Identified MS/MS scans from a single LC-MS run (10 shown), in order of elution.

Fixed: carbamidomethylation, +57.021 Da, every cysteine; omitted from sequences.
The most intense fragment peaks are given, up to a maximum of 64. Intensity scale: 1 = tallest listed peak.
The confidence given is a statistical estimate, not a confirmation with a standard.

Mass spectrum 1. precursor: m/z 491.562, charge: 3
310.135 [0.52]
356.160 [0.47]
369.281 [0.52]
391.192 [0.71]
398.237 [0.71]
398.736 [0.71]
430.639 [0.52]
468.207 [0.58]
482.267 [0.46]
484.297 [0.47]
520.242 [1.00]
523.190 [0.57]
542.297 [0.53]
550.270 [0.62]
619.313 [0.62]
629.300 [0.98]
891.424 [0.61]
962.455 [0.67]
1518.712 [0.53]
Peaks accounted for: y3 +SER 391.192; y4 +E 520.242; y5 +V 619.313; y8 +GSQ 891.424; y9 +A 962.455; y10++ +H 550.270; y12++ +AS 629.300; b4-H2O 356.160
Rank 1: SQASHAGSQVESER, 0.99
PTMs: none; Matched intensity: 48%; Bond coverage: 7 of 13; Organism: Myxococcus xanthus

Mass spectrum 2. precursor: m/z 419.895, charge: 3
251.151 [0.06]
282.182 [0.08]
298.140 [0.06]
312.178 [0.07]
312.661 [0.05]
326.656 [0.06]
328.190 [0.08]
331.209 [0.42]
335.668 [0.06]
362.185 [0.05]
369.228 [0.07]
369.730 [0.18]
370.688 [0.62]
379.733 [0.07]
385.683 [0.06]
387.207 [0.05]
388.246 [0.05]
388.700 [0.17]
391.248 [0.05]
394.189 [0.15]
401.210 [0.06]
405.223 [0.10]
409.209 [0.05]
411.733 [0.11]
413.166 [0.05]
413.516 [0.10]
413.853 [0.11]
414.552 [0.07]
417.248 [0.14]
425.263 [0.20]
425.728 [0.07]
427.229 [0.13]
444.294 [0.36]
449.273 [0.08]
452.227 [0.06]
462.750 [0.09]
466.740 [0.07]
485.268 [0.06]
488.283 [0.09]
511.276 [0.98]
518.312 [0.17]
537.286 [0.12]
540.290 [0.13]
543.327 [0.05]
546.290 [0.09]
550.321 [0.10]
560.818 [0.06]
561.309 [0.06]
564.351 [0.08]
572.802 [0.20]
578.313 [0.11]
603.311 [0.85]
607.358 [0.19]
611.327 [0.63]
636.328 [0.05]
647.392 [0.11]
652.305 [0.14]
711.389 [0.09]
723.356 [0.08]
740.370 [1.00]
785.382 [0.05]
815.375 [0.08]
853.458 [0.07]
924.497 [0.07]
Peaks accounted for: y3 +LER 417.248; y4 +E 546.290; y5 +G 603.311; y6 +H 740.370; y6++ 370.688; y7 +I 853.458; y7++ 427.229; y8 +A 924.497; y8++ 462.750; y9++ +P 511.276; y10++ +V 560.818; b4 405.223; b5 +I 518.312; b6++ +H 328.190; y6-NH3 723.356; b4-H2O 387.207; internal IH 251.151; internal PAI 282.182
Rank 1: HVPAIHGELER, 0.99
PTMs: none; Matched intensity: 47%; Bond coverage: 8 of 10; Organism: Myxococcus xanthus
Another precursor seems to contribute: HKADEAYLVGR, charge 3, m/z 420.22; its peaks: y3 331.209; y4 444.294; b4 452.227; y5 607.358; b6 652.305; b7 815.375

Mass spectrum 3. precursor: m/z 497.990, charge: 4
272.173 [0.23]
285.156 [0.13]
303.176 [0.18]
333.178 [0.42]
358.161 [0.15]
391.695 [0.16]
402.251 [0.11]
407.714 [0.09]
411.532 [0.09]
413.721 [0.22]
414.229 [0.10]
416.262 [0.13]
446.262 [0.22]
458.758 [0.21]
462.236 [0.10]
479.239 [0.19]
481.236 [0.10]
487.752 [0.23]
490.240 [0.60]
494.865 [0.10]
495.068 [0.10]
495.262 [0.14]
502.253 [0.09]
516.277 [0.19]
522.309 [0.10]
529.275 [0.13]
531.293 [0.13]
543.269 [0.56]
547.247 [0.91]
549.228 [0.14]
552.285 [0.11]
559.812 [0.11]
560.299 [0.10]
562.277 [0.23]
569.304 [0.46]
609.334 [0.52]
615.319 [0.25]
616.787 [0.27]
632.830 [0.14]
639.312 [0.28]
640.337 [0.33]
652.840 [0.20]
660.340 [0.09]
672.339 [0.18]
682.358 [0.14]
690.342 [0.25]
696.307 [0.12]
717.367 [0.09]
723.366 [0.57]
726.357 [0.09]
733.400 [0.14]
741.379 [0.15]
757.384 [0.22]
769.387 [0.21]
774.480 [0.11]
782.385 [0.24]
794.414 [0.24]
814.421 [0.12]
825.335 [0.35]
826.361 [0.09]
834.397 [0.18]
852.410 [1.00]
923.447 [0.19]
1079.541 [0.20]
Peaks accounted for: y5 547.247; y7 +PI 757.384; b4 502.253; b7++ +PVQ 413.721; b8++ +M 479.239; b9++ +Q 543.269; b10++ +M(ox) 616.787; b10+++ 411.532
Rank 1: LNHHPVQMQM(ox)PIGAEDR, 0.90
PTMs: oxidation on M10; Matched intensity: 18%; Bond coverage: 6 of 16; Organism: Myxococcus xanthus

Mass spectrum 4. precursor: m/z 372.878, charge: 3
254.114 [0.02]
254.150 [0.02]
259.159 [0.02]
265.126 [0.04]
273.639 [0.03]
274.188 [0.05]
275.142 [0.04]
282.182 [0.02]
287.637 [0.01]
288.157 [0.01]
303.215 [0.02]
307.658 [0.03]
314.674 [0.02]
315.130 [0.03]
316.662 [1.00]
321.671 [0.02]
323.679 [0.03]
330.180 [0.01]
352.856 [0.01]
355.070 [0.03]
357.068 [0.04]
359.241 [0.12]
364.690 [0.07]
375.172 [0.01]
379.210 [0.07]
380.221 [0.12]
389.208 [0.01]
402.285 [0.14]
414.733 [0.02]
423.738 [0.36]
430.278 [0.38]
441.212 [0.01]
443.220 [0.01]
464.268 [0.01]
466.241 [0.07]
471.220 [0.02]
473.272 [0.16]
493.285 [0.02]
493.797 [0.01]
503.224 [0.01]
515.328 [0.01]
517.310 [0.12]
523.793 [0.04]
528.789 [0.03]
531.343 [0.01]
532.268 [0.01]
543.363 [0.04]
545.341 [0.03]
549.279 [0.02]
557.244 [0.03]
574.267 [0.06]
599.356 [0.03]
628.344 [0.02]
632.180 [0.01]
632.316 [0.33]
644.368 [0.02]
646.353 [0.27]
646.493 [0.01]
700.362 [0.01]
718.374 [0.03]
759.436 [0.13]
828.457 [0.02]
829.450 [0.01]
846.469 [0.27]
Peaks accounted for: y3 +LAR 359.241; y4 +A 430.278; y5 +I 543.363; b3 +MKD 375.172; b4 +Q 503.224; b5 +A 574.267; b5++ 287.637; b5-NH3 557.244
Rank 1: MKDQAIALAR, 0.90
PTMs: none; Matched intensity: 14%; Bond coverage: 5 of 9; Organism: Myxococcus xanthus

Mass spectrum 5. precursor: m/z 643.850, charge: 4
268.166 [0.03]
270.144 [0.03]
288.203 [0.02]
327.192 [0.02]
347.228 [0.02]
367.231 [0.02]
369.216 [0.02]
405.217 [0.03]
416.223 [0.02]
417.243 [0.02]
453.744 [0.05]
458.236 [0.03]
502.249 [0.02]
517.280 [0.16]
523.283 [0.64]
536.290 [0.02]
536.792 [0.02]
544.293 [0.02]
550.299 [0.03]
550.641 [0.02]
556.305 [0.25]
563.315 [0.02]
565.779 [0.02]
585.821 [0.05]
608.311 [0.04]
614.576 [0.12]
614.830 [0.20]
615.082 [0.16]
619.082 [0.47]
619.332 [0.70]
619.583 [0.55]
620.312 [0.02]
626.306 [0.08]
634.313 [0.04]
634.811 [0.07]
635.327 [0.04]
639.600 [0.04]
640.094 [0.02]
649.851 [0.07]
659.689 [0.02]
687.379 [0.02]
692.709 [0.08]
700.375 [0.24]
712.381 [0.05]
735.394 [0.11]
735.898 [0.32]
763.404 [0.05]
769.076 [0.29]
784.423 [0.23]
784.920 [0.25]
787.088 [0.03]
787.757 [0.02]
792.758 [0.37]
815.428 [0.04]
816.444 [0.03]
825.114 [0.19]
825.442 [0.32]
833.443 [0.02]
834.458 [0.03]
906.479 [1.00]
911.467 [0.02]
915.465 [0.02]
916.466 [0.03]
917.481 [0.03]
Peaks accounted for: y4 416.223; y6 +GA 544.293; y8 +PA 712.381; y9++ +P 405.217; y10 +P 906.479; y10++ 453.744; y13++ +PPD 608.311; y16++ +PGR 763.404; y20+++ 659.689; y21+++ +V 692.709; y22+++ +Q 735.394; y23+++ +T 769.076; y24+++ +A 792.758; y25+++ +P 825.114; y25++++ 619.082; b3 +VPA 268.166; b4 +T 369.216; b16+++ 556.305; y11-H2O++ 502.249; b16-NH3++ 825.442; prec-NH3++++ 639.600; internal PAT 270.144; internal PGRPPD 620.312; y25++++ M+1 619.332; y25++++ M+2 619.583
Rank 1: VPATQVRPPTPGRPPDPPPAGAPGSR, 0.99
PTMs: none; Matched intensity: 59%; Bond coverage: 13 of 25; Organism: Myxococcus xanthus

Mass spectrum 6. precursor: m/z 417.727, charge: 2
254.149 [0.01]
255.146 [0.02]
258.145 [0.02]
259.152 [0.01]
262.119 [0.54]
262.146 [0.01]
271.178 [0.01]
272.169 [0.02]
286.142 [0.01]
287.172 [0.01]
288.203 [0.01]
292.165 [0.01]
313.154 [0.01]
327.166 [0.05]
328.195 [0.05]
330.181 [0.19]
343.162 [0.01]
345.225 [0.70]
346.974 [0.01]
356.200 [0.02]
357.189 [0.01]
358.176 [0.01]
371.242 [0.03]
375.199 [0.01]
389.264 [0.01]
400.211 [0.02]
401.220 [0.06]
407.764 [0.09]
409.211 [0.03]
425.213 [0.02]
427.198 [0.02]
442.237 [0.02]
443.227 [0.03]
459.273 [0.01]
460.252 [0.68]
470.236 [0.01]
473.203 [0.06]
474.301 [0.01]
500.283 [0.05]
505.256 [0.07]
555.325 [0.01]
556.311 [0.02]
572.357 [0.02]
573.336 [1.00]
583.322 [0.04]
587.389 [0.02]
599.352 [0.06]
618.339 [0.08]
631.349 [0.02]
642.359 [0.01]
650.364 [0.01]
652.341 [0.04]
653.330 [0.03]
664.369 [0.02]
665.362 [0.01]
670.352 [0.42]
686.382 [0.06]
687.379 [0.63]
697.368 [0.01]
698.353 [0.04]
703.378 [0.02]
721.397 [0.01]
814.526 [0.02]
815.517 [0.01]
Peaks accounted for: y3 +VAR 345.225; y4 +D 460.252; y5 +L 573.336; y5++ 287.172; y6 +N 687.379; b2 +FN 262.119; b3 +L 375.199; y3-NH3 328.195; y4-H2O 442.237; y4-NH3 443.227; y5-H2O 555.325; y5-NH3 556.311; y6-NH3 670.352; b3-H2O 357.189; b3-NH3 358.176; b4-NH3 473.203; prec-NH3++ 409.211; internal DVA 286.142; internal NLD 343.162
Rank 1: FNLDVAR, 0.95
PTMs: none; Matched intensity: 76%; Bond coverage: 4 of 6; Organism: Myxococcus xanthus

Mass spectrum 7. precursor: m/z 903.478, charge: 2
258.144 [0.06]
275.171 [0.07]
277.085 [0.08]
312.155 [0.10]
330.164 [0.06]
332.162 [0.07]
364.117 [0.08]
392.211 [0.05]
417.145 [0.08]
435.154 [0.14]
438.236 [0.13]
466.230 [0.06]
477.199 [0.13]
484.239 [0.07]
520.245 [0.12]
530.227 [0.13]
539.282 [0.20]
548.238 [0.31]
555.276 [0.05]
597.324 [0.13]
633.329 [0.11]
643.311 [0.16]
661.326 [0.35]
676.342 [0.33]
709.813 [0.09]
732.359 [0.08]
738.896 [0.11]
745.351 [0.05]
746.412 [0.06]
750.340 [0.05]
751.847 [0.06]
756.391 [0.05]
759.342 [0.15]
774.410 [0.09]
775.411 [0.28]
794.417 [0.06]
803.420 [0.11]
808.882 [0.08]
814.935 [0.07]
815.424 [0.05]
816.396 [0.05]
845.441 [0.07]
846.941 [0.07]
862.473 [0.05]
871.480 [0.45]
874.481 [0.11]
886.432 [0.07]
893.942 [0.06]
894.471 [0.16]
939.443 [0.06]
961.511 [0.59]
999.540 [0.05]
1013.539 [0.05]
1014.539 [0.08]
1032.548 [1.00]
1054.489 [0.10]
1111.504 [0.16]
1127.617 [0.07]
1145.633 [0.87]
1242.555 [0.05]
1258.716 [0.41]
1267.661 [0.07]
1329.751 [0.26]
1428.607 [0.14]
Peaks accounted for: y2 +QK 275.171; y3 +Y 438.236; y4 +T 539.282; y5 +H 676.342; y6 +V 775.411; y7 +V 874.481; y8 +S 961.511; y9 +A 1032.548; y10 +L 1145.633; y11 +L 1258.716; y12 +A 1329.751; y13++ +M(ox) 738.896; y14++ +E 803.420; y15++ +S 846.941; b3 +LSE 330.164; b4 +M(ox) 477.199; b5 +A 548.238; b6 +L 661.326; b7 +L 774.410; b8 +A 845.441; b12 1267.661; y2-NH3 258.144; y9-H2O 1014.539; y10-H2O 1127.617; y14-H2O++ 794.417; y15-CH4SO++ 814.935; b3-H2O 312.155; b5-CH4SO 484.239; b5-H2O 530.227; b6-CH4SO 597.324; b6-H2O 643.311; b7-H2O 756.391; b10-H2O 1013.539; a5 520.245; a6 633.329; a7 746.412; prec-CH4SO++ 871.480; prec-H2O++ 894.471; internal EM(ox) 277.085; internal M(ox)AL 332.162; internal SEM(ox) 364.117; internal SEM(ox)A 435.154
Rank 1: LSEM(ox)ALLASVVHTYQK, 0.99
PTMs: oxidation on M4; Matched intensity: 83%; Bond coverage: 14 of 15; Organism: Myxococcus xanthus

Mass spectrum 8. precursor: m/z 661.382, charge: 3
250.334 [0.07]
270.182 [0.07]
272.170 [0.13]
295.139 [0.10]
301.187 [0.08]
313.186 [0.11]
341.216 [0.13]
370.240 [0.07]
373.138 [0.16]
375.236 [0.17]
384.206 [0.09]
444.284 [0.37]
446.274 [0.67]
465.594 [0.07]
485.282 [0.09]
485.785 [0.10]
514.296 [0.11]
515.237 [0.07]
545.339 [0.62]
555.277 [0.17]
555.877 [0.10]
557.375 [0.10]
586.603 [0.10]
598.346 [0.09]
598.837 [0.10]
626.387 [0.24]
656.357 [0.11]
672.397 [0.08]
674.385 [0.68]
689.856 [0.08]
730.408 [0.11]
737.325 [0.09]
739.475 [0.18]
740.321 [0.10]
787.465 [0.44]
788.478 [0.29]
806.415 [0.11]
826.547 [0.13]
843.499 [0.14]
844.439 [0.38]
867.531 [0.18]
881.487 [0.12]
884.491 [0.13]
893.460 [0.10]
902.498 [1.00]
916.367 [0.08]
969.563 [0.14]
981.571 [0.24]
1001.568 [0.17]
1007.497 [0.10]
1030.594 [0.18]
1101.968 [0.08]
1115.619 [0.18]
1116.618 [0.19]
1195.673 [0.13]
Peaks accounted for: y3 +SLR 375.236; y4 +A 446.274; y5 +V 545.339; y6 +E 674.385; y7 +L 787.465; y8 +D 902.498; y9 +V 1001.568; y10 +N 1115.619; b6 626.387; b7 +L 739.475; b7++ 370.240; b8 +Q 867.531; b9 +N 981.571; b11 +VD 1195.673; b11++ 598.346; y8-H2O 884.491; y10 M+1 1116.618
Rank 1: LKALAELQNVDLEVASLR, 0.99
PTMs: none; Matched intensity: 53%; Bond coverage: 10 of 17; Organism: Myxococcus xanthus

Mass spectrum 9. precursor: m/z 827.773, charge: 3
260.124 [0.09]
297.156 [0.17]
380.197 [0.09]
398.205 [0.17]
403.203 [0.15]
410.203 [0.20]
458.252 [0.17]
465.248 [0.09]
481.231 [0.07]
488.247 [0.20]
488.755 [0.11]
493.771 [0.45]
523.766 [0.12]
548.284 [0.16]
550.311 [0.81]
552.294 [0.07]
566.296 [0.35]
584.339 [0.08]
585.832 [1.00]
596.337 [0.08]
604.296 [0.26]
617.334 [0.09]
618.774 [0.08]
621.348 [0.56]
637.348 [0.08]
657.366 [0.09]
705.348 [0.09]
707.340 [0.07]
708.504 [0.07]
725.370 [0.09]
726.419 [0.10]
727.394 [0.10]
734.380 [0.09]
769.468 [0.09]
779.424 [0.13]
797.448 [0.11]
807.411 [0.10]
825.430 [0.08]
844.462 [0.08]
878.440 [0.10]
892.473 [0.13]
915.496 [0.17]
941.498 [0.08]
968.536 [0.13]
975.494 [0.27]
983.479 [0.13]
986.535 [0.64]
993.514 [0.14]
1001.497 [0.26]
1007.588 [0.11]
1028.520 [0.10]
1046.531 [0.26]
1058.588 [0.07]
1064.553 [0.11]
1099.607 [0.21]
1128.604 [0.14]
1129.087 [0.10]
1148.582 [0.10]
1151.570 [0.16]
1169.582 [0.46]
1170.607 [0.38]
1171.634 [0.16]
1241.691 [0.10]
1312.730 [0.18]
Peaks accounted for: y7 604.296; y8 +T 705.348; y11 +PAQ 1001.497; y13 +PA 1169.582; b4 403.203; b6 +LT 617.334; b8 +QV 844.462; b9 +A 915.496; b10 +A 986.535; b11 +L 1099.607; b13 +AA 1241.691; b14 +A 1312.730; y3-H2O 260.124; y11-H2O 983.479; y13-H2O 1151.570; b10-H2O 968.536; internal PAQ 297.156; internal PAQT 398.205; internal PAPAQ 465.248; internal PAPAQT 566.296
Rank 1: MTGLLTQVAALAAAPAPAQTPASATAS, 0.90
PTMs: none; Matched intensity: 34%; Bond coverage: 11 of 26; Organism: Myxococcus xanthus

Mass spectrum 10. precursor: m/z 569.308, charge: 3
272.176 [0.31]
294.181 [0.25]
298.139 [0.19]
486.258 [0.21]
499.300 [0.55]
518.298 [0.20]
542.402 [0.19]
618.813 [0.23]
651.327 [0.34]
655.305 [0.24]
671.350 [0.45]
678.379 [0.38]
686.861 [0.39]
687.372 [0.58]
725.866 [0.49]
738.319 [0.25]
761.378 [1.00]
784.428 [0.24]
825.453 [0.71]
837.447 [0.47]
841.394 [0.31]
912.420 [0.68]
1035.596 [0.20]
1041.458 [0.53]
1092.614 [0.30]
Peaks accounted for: y2 +FK 294.181; y6 678.379; y7 +F 825.453; y9 +PL 1035.596; y9++ 518.298; y10 +G 1092.614; b5 486.258; y13-NH3++ 687.372; b3-H2O 298.139
Rank 1: TVDLGQGPLFAEALFK, 0.90
PTMs: none; Matched intensity: 31%; Bond coverage: 6 of 15; Organism: Myxococcus xanthus

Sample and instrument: The sample was obtained from Myxococcus xanthus DK 1622. Cells grown exponentially in 1% CTT broth; whole-cell SLS lysis, trypsin digest and DIA, or biotin labelling, streptavidin pull-down and on-bead digest with DDA; nanoLC C18, Orbitrap Exploris 480, HCD. Recorded for this sample: strain: DK1622 background; material: cells. Proteolytic enzyme: trypsin. Acquired on Orbitrap Exploris 480 with HCD.